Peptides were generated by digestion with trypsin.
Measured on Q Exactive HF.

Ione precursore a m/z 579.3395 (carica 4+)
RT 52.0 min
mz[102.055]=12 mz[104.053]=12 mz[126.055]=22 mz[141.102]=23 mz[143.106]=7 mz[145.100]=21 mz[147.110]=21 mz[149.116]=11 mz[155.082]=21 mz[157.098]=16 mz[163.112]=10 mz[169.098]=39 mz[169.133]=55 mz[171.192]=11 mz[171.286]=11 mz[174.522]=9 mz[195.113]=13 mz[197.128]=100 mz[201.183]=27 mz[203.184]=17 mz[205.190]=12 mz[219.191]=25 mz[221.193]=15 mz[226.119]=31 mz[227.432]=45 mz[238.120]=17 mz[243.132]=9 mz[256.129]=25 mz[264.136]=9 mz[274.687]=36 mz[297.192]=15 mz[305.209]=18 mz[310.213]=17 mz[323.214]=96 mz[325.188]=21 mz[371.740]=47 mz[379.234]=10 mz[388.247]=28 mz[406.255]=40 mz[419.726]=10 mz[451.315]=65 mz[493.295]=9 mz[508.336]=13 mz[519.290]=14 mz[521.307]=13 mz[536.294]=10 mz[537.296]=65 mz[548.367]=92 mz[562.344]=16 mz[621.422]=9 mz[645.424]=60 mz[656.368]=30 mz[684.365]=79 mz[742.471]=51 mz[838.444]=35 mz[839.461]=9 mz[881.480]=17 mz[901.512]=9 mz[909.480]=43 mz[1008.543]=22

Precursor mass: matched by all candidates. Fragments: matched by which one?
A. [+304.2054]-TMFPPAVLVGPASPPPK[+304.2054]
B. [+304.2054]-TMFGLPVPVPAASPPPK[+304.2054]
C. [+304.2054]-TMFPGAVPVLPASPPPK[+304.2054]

C, i.e. [+304.2054]-TMFPGAVPVLPASPPPK[+304.2054].

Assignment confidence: very high
Peaks accounted for: y1 451.315, y2 548.367, y2^2 274.687, y3 645.424, y3^2 323.214, y4 742.471, y4^2 371.740, b1 406.255, b2 537.296, b3 684.365, b5 838.444, b6 909.480, b7 1008.543, b2-H2O 519.290, a3 656.368, a6 881.480, int PA-CO 141.102, int PG 155.082, int PA 169.098, int VP-CO 169.133, int PP 195.113, int VP 197.128, int PGA 226.119, int PAS 256.129, int PVL 310.213, int PGAV 325.188, int PGAVPV 521.307, M immonium 104.053, intact tag 305.209